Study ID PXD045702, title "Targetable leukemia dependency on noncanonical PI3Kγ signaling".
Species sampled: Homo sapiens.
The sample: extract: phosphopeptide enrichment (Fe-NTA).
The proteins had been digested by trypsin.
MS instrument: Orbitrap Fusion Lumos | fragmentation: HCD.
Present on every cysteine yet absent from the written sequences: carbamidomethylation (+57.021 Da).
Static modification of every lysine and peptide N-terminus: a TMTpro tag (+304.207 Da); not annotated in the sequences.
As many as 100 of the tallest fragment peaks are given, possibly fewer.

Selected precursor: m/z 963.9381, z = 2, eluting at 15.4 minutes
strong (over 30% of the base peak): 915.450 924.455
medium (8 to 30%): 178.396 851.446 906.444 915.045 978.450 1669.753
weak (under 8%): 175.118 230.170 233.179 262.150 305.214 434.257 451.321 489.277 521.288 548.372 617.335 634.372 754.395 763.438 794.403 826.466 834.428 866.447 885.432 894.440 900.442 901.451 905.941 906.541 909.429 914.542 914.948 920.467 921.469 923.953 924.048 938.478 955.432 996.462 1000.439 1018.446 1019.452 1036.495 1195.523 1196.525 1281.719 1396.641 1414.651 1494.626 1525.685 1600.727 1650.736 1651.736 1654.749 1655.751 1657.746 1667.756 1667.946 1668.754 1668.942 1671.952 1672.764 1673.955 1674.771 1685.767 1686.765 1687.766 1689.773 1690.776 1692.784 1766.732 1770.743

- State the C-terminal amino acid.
  The residue is arginine (R).

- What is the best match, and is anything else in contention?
  ESLCDS[+79.9663]PHQNLSR (confidence 99%)

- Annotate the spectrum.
  * 175.118 = y1
* 262.150 = y2
* 305.214 = tag ion
* 434.257 = b1
* 489.277 = y4
* 521.288 = b2
* 617.335 = y5
* 634.372 = b3
* 754.395 = y6
* 794.403 = b4
* 834.428 = y7-NH3
* 851.446 = y7
* 909.429 = b5
* 914.948 = precursor-H3PO4++
* 920.467 = y8-H3PO4
* 921.469 = y8-H3PO4 isotope
* 955.432 = precursor-NH3++
* 978.450 = b6-H3PO4
* 1000.439 = y8-H2O
* 1018.446 = y8
* 1019.452 = y8 isotope
* 1195.523 = y10-H3PO4

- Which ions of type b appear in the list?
  b1, b2, b3, b4 and b5.